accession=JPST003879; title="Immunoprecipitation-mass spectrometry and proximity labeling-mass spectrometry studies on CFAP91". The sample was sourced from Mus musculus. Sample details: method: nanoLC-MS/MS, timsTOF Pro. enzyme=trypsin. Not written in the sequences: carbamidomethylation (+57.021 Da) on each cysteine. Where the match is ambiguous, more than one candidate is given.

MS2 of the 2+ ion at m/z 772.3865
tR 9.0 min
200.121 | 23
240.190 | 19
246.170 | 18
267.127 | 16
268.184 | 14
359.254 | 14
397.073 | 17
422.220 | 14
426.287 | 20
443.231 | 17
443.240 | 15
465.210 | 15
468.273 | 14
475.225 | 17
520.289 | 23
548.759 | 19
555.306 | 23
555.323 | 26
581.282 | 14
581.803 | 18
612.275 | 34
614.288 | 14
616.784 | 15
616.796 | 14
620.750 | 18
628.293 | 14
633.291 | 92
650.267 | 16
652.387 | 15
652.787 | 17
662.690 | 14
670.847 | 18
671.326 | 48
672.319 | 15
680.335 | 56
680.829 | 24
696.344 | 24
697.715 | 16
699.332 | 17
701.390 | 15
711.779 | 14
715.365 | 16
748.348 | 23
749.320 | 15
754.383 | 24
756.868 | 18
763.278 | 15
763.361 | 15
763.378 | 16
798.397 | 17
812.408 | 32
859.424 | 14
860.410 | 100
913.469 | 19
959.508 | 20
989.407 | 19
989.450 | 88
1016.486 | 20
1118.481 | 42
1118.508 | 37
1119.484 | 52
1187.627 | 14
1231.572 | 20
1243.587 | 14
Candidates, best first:
  IAQLEEQVEQ(+0.98)EAR (confidence 85%)
  IAQLEEQ(+0.98)VEQEAR (confidence 10%)
The site of the modification is ambiguous.
Error: +3.8 ppm
Intensity explained: 34%
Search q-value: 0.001
From protein: Myosin-11 (Myh11, O08638)
Residues: 1823-1835
Protein's organism: Mus musculus
Observed mass: 1542.758 Da
Matched peaks, assuming the first: 633.291 y5+; 860.410 y7+; 989.450 y8+; 1118.508 y9+; 1231.572 y10+; 680.335 y11++; 555.306 b5+; 812.408 b7+; 671.326 y11-H2O++; 763.378 parent-H2O++